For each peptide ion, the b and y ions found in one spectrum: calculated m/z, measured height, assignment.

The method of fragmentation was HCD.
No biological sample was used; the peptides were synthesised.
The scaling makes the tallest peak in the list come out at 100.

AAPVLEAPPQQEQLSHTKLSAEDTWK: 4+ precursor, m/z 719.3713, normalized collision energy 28
[
143.08/4 b2
147.11/3 y1
240.13/8 b3
333.19/2 y2
339.20/6 b4
434.24/4 y3
452.29/5 b5
468.24/1 y12+++
475.23/1 y8++
539.28/1 y9++
549.27/1 y4
581.33/5 b6
591.63/1 y15+++
634.32/2 y16+++
652.37/4 b7
658.34/2 y11++
678.31/1 y5
701.85/8 y12++
709.36/5 y18+++
741.71/100 y19+++
749.35/2 y6
758.39/6 y13++
765.39/20 y20+++
808.40/3 y21+++
814.42/2 b23+++
822.42/7 y14++
836.38/5 y7
846.09/12 y22+++
879.12/1 y23+++
886.94/13 y15++
911.47/3 y24+++
949.46/4 y8
950.97/12 y16++
1015.00/4 y17++
1063.53/10 y18++
1112.06/9 y19++
1147.57/3 y20++
1212.10/1 y21++
1268.64/1 y22++
]

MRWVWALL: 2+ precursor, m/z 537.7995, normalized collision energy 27
[
132.10/38 y1
245.19/44 y2
415.71/19 b6++
472.25/19 b7++
573.30/11 b4
759.38/18 b5
830.41/100 b6
943.50/58 b7
]

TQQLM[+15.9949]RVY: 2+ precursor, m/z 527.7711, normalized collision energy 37
[
182.08/24 y1
230.11/100 b2
281.15/5 y2
349.19/2 y5++
358.17/16 b3
387.70/5 b6++
437.25/34 y3
471.26/3 b4
584.29/31 y4
618.29/1 b5
697.37/32 y5
774.39/3 b6
825.43/40 y6
873.46/7 b7
953.49/2 y7
]

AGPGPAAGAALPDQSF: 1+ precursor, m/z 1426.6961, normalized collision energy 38
[
129.07/5 b2
166.09/17 y1
226.12/50 b3
253.12/7 y2
283.14/52 b4
380.19/90 b5
381.18/9 y3
451.23/100 b6
522.27/81 b7
579.29/21 b8
650.33/28 b9
721.36/13 b10
834.45/2 b11
]

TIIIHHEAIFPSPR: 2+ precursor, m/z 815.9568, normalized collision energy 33
[
175.12/10 y1
215.14/62 b2
272.17/11 y2
328.22/49 b3
441.31/10 b4
456.26/22 y4
527.28/26 y9++
578.37/17 b5
595.81/52 y10++
603.32/25 y5
652.35/17 y11++
708.89/23 y12++
715.42/8 b6
765.43/4 y13++
787.45/36 y7
844.47/9 b7
915.50/7 b8
916.49/58 y8
1028.59/7 b9
1053.55/100 y9
1175.66/5 b10
1190.61/60 y10
1303.69/18 y11
1416.77/6 y12
]

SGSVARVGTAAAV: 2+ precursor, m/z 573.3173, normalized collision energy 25
[
118.09/18 y1
145.06/2 b2
189.12/60 y2
232.09/9 b3
260.16/9 y3
331.16/8 b4
331.20/3 y4
402.20/4 b5
408.22/3 b9++
432.25/1 y5
443.74/34 b10++
479.26/100 b11++
489.27/4 y6
501.29/3 y11++
514.78/62 b12++
558.30/10 b6
588.34/2 y7
657.37/11 b7
714.39/6 b8
744.44/5 y8
815.47/50 y9
886.47/30 b10
914.54/3 y10
957.51/77 b11
1028.55/30 b12
]

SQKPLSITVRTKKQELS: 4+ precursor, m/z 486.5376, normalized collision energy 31
[
106.05/44 y1
216.10/20 b2
219.13/4 y2
277.67/2 b5++
321.18/2 b6++
344.19/3 b3
397.23/2 y10+++
434.93/6 y11+++
441.25/5 b4
463.94/4 y12+++
477.78/7 b9++
495.29/2 y8++
533.99/19 y14+++
544.82/13 y9++
554.33/6 b5
576.68/32 y15+++
595.35/100 y10++
604.33/6 y5
613.37/16 b16+++
641.36/20 b6
651.89/33 y11++
695.41/38 y12++
751.95/5 y13++
800.48/13 y14++
]

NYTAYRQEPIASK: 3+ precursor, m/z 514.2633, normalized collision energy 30
[
147.11/10 y1
234.14/19 y2
258.16/4 y5++
278.11/10 b2
305.18/17 y3
379.16/3 b3
418.27/2 y4
464.76/5 y8++
515.32/21 y5
546.30/17 y9++
581.81/51 y10++
632.34/100 y11++
644.36/2 y6
713.87/13 y12++
772.42/1 y7
]

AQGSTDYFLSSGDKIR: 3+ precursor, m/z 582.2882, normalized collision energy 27
[
175.12/2 y1
200.10/22 b2
208.65/1 y3++
257.12/2 b3
288.20/1 y2
294.68/1 y5++
338.19/1 y6++
344.16/1 b4
381.71/2 y7++
416.30/2 y3
438.25/2 y8++
511.79/3 y9++
531.32/1 y4
560.23/1 b6
588.35/3 y5
593.32/9 y10++
650.83/6 y11++
675.38/5 y6
701.35/8 y12++
723.29/1 b7
744.87/8 y13++
762.41/15 y7
773.38/100 y14++
837.41/1 y15++
870.36/1 b8
875.49/7 y8
983.45/1 b9
1022.56/6 y9
1185.63/1 y10
1300.65/1 y11
]

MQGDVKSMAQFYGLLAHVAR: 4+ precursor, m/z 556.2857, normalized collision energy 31
[
175.12/19 y1
241.65/24 y4++
246.16/12 y2
260.11/39 b2
277.16/22 y5++
333.71/23 y6++
345.22/24 y3
390.25/10 y7++
418.76/35 y8++
432.15/7 b4
482.28/60 y4
500.29/80 y9++
531.22/7 b5
553.32/100 y5
564.64/12 y15+++
573.82/34 y10++
597.66/20 y16+++
637.85/6 y11++
655.01/36 y18+++
666.40/65 y6
673.37/14 y12++
697.70/10 y19+++
779.49/18 y7
782.41/21 y14++
836.51/84 y8
846.46/22 y15++
999.57/53 y9
1076.49/8 b10
1146.64/26 y10
]